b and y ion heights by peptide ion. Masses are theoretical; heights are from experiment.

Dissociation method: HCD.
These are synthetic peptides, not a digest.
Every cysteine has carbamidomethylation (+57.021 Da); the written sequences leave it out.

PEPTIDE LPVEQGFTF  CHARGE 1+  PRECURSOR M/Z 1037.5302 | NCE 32
166.086	3	y1
211.144	81	b2
267.134	34	y2
310.213	49	b3
414.202	9	y3
439.255	100	b4
567.314	79	b5
599.282	21	y5
624.335	57	b6
728.325	9	y6
771.404	33	b7
872.451	20	b8
924.446	32	y8

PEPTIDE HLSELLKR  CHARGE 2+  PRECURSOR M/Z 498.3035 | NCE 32
175.119	24	y1
251.150	54	b2
338.182	2	b3
429.774	1	y7²⁺
467.225	1	b4
529.382	7	y4
580.309	2	b5
658.425	6	y5
693.393	4	b6
745.457	100	y6
821.488	2	b7
858.541	41	y7

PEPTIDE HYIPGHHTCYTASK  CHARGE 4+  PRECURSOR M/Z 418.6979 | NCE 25
147.113	68	y1
234.145	65	y2
305.182	100	y3
368.500	14	b9³⁺
406.230	92	y4
421.706	17	b7²⁺
456.536	17	b11³⁺
472.230	20	b8²⁺
552.246	86	b9²⁺
552.748	71	y9²⁺
569.293	24	y5
629.785	28	y11²⁺
633.777	38	b10²⁺

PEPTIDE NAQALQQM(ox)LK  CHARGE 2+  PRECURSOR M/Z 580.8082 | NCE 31
147.113	14	y1
186.087	38	b2
260.197	10	y2
314.146	67	b3
332.178	3	y5²⁺
385.183	33	b4
388.720	6	y6²⁺
407.232	21	y3
488.268	8	y8²⁺
498.267	6	b5
523.787	3	y9²⁺
535.291	30	y4
626.326	1	b6
663.349	50	y5
754.384	1	b7
776.433	69	y6
847.471	100	y7
901.420	1	b8
975.529	31	y8
1046.566	1	y9

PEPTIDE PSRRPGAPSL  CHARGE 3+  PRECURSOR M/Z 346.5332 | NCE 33
132.102	42	y1
185.092	3	b2
219.134	1	y2
249.151	4	b4²⁺
326.188	30	b6²⁺
341.193	2	b3
361.706	100	b7²⁺
387.224	1	y4
410.233	19	b8²⁺
453.749	27	b9²⁺
470.770	1	y9²⁺
497.294	4	b4
651.369	4	b6
722.406	4	b7

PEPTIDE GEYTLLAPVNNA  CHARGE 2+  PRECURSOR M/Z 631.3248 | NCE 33
187.071	26	b2
204.098	21	y2
318.141	32	y3
350.135	21	b3
451.182	22	b4
514.262	100	y5
585.299	66	y6

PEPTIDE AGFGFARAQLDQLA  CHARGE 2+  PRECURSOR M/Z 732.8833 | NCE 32
129.066	7	b2
203.139	31	y2
276.134	13	b3
331.198	4	y3
333.156	16	b4
389.703	5	b8²⁺
453.733	11	b9²⁺
480.224	8	b5
510.275	10	b10²⁺
551.261	4	b6
567.788	24	b11²⁺
631.817	10	b12²⁺
688.359	7	b13²⁺
707.362	19	b7
778.399	15	b8
906.458	49	b9
914.505	5	y8
985.543	11	y9
1019.542	26	b10
1132.611	6	y10
1134.569	100	b11
1189.632	10	y11
1262.628	62	b12

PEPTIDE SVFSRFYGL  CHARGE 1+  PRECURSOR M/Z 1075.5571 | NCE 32
187.108	25	b2
334.176	24	b3
421.208	14	b4
577.309	100	b5
655.356	11	y5
724.378	19	b6
742.388	14	y6
887.441	10	b7
944.462	19	b8